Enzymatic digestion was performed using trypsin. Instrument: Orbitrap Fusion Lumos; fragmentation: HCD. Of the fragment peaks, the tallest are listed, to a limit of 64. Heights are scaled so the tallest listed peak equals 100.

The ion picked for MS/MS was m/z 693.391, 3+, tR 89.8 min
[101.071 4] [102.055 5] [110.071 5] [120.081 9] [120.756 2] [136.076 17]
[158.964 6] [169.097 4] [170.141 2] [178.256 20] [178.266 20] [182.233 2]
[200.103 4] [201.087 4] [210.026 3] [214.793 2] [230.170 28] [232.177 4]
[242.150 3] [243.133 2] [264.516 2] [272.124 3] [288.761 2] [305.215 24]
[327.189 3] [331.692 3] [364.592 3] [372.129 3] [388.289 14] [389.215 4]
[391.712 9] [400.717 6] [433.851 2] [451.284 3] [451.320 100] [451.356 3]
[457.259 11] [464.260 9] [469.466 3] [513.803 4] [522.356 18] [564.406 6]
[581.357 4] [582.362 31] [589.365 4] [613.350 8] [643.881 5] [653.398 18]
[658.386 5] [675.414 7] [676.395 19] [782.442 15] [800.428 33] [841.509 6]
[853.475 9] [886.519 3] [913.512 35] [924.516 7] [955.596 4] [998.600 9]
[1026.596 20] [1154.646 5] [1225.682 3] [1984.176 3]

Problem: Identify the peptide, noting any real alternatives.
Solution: RVAGSVTELIQAAEAMK(+304.21) (0.99)

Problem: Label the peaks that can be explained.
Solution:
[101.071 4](imm(Q)) [102.055 5](imm(E)) [110.071 5](none) [120.081 9](b2-NH3++) [120.756 2](none) [136.076 17](none)
[158.964 6](none) [169.097 4](none) [170.141 2](none) [178.256 20](none) [178.266 20](none) [182.233 2](none)
[200.103 4](int QA) [201.087 4](int AE) [210.026 3](none) [214.793 2](none) [230.170 28](none) [232.177 4](none)
[242.150 3](int IQ) [243.133 2](int EL) [264.516 2](none) [272.124 3](int AAE) [288.761 2](none) [305.215 24](cleaved tag)
[327.189 3](b7-H2O++) [331.692 3](none) [364.592 3](none) [372.129 3](none) [388.289 14](none) [389.215 4](none)
[391.712 9](b8-H2O++) [400.717 6](b8++) [433.851 2](none) [451.284 3](none) [451.320 100](y1) [451.356 3](none)
[457.259 11](b9++) [464.260 9](none) [469.466 3](none) [513.803 4](b10++) [522.356 18](none) [564.406 6](none)
[581.357 4](none) [582.362 31](y2) [589.365 4](none) [613.350 8](b12++) [643.881 5](none) [653.398 18](y3)
[658.386 5](none) [675.414 7](none) [676.395 19](none) [782.442 15](y4) [800.428 33](b8) [841.509 6](none)
[853.475 9](y5) [886.519 3](none) [913.512 35](b9) [924.516 7](y6) [955.596 4](none) [998.600 9](a10)
[1026.596 20](b10) [1154.646 5](b11) [1225.682 3](b12) [1984.176 3](none)